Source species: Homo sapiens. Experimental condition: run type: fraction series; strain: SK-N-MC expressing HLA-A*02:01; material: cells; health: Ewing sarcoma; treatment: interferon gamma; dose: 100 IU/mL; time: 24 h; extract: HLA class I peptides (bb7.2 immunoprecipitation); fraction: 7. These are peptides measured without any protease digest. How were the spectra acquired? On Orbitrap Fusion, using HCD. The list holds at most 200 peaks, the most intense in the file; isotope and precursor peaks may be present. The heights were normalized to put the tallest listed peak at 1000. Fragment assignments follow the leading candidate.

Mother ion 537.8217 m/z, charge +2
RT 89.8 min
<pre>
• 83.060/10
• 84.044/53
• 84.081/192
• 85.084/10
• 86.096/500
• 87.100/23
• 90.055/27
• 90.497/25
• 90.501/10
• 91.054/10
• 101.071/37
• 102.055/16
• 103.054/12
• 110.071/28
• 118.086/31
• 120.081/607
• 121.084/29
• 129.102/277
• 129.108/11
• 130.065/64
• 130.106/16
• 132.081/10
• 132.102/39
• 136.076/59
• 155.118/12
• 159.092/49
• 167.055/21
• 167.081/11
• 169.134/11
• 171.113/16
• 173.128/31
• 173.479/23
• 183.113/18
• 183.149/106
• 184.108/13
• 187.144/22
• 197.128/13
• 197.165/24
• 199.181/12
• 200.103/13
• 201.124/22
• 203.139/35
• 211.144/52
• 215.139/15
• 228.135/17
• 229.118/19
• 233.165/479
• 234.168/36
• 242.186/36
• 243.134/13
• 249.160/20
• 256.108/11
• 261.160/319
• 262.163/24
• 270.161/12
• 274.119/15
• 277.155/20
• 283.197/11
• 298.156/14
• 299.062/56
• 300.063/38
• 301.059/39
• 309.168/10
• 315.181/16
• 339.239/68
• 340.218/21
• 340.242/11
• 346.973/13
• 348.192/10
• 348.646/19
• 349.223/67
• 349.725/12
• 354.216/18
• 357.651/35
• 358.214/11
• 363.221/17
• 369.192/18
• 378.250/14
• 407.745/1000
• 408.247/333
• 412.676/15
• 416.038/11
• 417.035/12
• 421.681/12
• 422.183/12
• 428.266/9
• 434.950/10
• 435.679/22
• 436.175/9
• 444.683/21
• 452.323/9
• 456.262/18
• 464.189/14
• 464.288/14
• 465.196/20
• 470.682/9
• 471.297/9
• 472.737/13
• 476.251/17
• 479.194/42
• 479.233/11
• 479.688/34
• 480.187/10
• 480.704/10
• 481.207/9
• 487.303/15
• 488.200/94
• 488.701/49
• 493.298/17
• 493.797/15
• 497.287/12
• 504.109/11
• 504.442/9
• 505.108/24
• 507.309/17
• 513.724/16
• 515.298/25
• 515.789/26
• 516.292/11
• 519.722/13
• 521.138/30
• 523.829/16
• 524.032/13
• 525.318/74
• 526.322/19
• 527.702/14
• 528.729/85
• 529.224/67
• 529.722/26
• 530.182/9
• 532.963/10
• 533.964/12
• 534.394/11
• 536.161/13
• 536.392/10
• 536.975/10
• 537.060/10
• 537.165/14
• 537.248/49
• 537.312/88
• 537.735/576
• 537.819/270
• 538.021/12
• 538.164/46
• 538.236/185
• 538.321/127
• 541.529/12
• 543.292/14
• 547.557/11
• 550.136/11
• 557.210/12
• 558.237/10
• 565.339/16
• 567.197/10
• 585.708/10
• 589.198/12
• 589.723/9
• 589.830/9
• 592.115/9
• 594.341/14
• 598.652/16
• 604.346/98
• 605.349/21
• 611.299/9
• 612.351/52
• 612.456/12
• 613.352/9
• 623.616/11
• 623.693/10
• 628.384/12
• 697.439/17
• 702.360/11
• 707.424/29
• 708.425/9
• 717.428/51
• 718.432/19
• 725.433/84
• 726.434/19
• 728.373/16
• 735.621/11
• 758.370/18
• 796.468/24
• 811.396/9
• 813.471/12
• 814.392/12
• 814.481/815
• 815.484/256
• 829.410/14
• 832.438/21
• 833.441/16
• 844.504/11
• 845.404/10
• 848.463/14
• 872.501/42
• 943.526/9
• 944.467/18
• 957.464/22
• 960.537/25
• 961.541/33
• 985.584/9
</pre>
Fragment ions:
y1: 90.055
y2: 203.139
y4: 476.251
y5: 604.346
y6: 717.428
y7: 814.481
y7 2+: 407.745
y8 2+: 464.288
b2: 261.160
b3: 358.214
b4: 471.297
b7: 872.501
b8: 985.584
b8 2+: 493.298
y7-H2O: 796.468
a2: 233.165
a7: 844.504
precursor 2+: 537.819
int SL-CO: 173.128
int SL-H2O: 183.113
int LP-CO: 183.149
int SL: 201.124
int LP: 211.144
int LK: 242.186
int WS-H2O: 256.108
int WS: 274.119
int KW: 315.181
int PLK: 339.239
int LKW: 428.266
int LPLK: 452.323
int LKWS: 515.298
int PLKW: 525.318
int PLKWS: 612.351
int PLKWSL: 725.433
Imm-K-NH3: 84.081
Imm-L/I: 86.096
Imm-F: 120.081
Imm-W: 159.092
Imm-K-NH3 isotope: 85.084
Imm-L/I isotope: 87.100
Imm-F isotope: 121.084
a2 isotope: 234.168
b2 isotope: 262.163
int PLK isotope: 340.242
y7 2+ isotope: 408.247
b8 2+ isotope: 493.797
int PLKW isotope: 526.322
y5 isotope: 605.349
int PLKWS isotope: 613.352
y6 isotope: 718.432
int PLKWSL isotope: 726.434
y7 isotope: 815.484
Sequences that fit:
- FLPLKWSLA: high
Modifications: none
Molecular formula: C55H83N11O11
Theoretical neutral mass: 1073.6274 Da
Backbone bonds with an ion: 7 of 8
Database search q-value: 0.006
Source protein: Endoplasmic reticulum aminopeptidase 1 (ERAP1, Q9NZ08)
Observed mass: 1073.629 Da
Order not shown by the fragments: W6-S7